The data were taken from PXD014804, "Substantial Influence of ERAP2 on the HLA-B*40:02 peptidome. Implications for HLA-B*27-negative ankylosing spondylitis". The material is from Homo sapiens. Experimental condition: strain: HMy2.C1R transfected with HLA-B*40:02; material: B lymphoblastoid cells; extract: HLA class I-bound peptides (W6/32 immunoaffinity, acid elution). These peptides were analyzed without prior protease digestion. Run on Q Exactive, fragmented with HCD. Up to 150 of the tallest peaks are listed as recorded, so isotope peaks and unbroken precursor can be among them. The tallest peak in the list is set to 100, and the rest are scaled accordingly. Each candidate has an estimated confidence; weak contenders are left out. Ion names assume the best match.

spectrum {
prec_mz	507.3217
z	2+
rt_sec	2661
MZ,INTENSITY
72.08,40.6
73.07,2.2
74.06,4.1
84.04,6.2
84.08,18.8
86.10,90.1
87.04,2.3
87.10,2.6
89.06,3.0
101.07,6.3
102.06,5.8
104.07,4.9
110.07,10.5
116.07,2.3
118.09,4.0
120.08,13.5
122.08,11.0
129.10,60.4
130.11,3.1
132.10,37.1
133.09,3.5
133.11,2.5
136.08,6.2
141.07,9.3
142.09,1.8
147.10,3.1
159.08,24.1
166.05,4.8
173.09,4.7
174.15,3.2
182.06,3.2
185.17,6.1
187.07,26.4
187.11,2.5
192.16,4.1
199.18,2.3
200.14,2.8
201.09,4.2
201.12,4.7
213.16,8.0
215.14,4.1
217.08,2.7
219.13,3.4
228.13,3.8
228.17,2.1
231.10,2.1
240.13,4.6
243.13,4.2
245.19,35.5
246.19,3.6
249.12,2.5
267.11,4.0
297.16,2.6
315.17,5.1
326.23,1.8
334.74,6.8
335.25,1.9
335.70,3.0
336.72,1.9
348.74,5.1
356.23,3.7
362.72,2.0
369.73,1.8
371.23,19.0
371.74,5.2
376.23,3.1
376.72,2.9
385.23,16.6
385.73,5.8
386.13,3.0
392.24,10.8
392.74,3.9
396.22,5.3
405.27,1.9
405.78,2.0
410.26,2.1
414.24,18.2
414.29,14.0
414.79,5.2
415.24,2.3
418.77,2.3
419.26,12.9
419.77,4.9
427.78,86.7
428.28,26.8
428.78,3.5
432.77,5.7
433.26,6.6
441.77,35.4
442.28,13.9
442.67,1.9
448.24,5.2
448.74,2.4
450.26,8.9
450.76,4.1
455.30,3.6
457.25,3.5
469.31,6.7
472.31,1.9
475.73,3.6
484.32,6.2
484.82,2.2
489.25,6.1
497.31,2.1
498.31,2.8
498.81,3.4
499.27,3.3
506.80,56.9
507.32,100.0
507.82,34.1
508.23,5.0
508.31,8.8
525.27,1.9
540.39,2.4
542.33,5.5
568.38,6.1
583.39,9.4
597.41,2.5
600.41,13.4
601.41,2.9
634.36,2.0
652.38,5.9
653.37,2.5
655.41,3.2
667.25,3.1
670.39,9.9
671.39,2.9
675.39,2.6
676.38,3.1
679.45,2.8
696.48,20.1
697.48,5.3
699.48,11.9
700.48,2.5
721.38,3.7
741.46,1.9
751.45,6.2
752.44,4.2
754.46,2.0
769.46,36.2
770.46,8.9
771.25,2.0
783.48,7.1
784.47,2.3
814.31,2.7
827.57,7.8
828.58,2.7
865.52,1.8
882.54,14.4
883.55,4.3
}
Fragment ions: 132.10 y1 +L, 245.19 y2 +L, 472.31 y4 +QV, 600.41 y5 +K, 699.48 y6 +V, 827.57 y7 +K, 414.29 y7 2+, 187.07 b2 +GE, 315.17 b3 +K, 414.24 b4 +V, 542.33 b5 +K, 670.39 b6 +Q, 335.70 b6 2+, 769.46 b7 +V, 385.23 b7 2+, 882.54 b8 +L, 441.77 b8 2+, 405.78 y7-NH3 2+, 297.16 b3-H2O, 396.22 b4-H2O, 652.38 b6-H2O, 751.45 b7-H2O, 376.23 b7-H2O 2+, 376.72 b7-NH3 2+, 865.52 b8-NH3, 432.77 b8-H2O 2+, 433.26 b8-NH3 2+, 159.08 a2, 741.46 a7, 498.81 precursor-NH3 2+, 507.32 precursor 2+, 185.17 internal VL-CO, 200.14 internal QV-CO, 213.16 internal VL, 228.13 internal QV, 228.17 internal KV, 356.23 internal VKQ, 455.30 internal VKQV, 469.31 internal KQVL, 72.08 imm V, 84.04 imm E-H2O, 84.08 imm K-NH3, 86.10 imm L/I, 101.07 imm Q, 102.06 imm E, 87.10 imm L/I M+1, 133.11 y1 M+1, 246.19 y2 M+1, 385.73 b7 2+ M+1, 414.79 y7 2+ M+1, 415.24 b4 M+1, 442.28 b8 2+ M+1, 507.82 precursor 2+ M+1, 601.41 y5 M+1, 671.39 b6 M+1, 700.48 y6 M+1, 770.46 b7 M+1, 828.58 y7 M+1, 883.55 b8 M+1
What it could be:
  GEKVKQVLL (0.99)
Calculated monoisotopic mass: 1012.6281 Da; Share of listed intensity explained: 55%; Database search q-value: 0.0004; Protein match: Flotillin-2 (FLOT2, Q14254); Organism: Homo sapiens; Observed mass: 1012.629 Da; Residues whose order the peaks leave open: G1-E2